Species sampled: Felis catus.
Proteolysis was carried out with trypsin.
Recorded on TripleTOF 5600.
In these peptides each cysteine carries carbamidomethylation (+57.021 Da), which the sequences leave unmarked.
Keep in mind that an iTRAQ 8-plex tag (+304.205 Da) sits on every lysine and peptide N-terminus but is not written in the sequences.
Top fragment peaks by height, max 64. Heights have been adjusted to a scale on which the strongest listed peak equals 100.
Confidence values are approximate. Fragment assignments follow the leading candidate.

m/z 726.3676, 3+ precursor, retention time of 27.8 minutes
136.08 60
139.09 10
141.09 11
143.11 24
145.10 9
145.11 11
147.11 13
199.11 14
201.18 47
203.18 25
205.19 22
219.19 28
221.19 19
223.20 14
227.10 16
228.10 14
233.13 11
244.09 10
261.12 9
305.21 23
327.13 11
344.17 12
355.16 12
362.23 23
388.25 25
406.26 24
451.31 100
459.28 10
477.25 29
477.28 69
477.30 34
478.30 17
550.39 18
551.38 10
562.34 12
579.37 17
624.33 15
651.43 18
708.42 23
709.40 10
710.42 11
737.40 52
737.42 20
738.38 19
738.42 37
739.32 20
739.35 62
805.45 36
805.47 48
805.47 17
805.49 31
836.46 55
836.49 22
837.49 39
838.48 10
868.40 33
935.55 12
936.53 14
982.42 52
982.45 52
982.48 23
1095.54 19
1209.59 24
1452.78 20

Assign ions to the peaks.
{"451.31": "y1 +K", "579.37": "y2 +Q", "708.42": "y3 +E", "805.47": "y4 +P", "362.23": "b1 +G", "477.25": "b2 +D", "624.33": "b3 +F", "739.35": "b4 +D", "868.40": "b5 +E", "982.45": "b6 +N", "1095.54": "b7 +L", "1209.59": "b8 +N", "562.34": "y2-NH3", "136.08": "Imm-Y", "305.21": "cleaved tag"}

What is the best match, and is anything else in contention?
GDFDENLNYPEQK (firm)

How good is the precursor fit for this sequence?
The expected m/z is 726.3705, making the error -4.0 ppm.

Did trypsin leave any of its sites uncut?
Zero missed sites.